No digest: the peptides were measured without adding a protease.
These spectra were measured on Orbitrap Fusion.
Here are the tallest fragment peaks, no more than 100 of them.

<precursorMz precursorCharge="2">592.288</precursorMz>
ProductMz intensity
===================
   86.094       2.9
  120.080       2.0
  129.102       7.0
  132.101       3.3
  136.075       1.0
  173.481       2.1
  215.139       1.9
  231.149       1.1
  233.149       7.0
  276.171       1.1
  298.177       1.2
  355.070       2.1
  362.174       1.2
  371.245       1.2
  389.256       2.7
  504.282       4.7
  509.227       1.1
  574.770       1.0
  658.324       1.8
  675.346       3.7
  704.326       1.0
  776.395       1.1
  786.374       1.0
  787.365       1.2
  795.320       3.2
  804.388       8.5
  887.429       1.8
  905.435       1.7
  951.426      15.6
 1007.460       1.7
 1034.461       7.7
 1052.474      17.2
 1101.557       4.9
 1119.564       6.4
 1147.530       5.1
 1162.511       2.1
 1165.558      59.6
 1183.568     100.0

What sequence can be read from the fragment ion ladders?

Neutral precursor mass: 1182.561 Da, from m/z 592.288 at charge 2+.

y series, reading in from the C-terminus, initial value water plus a proton (19.018):
y1 132.101: +113.083 = L/I
y2 233.149: +101.048 = T
y4 509.227: +276.078 = possibly E + M(+15.99)
y? 795.320: +286.093 = a gap that this step does not resolve
Step from the final y ion to the whole peptide (MH+): 388.25 = a gap that this step does not resolve

b fragments, read from the N-terminus, starting with one proton (1.007):
b2 276.171: +275.164 = possibly F + K
b3 389.256: +113.085 = L/I
b4 504.282: +115.026 = D
b6 675.346: +171.064 = possibly G + N
b7 804.388: +129.042 = E
b8 951.426: +147.038 = M(+15.99)
b9 1052.474: +101.048 = T
What is left from the last b ion to MH+ less water: 113.08 = L/I

Putting the steps together: [gap 275.164]LD[gap 171.064]EM(+15.99)TL. This is not a full sequence. Read L as L or I.

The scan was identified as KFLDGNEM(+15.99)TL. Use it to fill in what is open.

KF weighs 275.163, for the gap of 275.164.
GN weighs 171.064, for the gap of 171.064.
The whole peptide comes to 1182.559 Da, against 1182.561 measured.

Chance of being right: 0.99
Explained peaks: 86.09 = imm(L/I) | 120.08 = imm(F) | 132.10 = y1 | 215.14 = y2-18 | 233.15 = y2 | 276.17 = b2 | 362.17 = y3-18 | 371.25 = b3-18 | 389.26 = b3 | 504.28 = b4 | 509.23 = y4 | 658.32 = b6-17 | 675.35 = b6 | 776.40 = a7 | 786.37 = b7-18 | 787.37 = b7-17 | 795.32 = y7 | 804.39 = b7 | 887.43 = b8-64 | 951.43 = b8 | 1034.46 = b9-18 | 1052.47 = b9 | 1183.57 = parent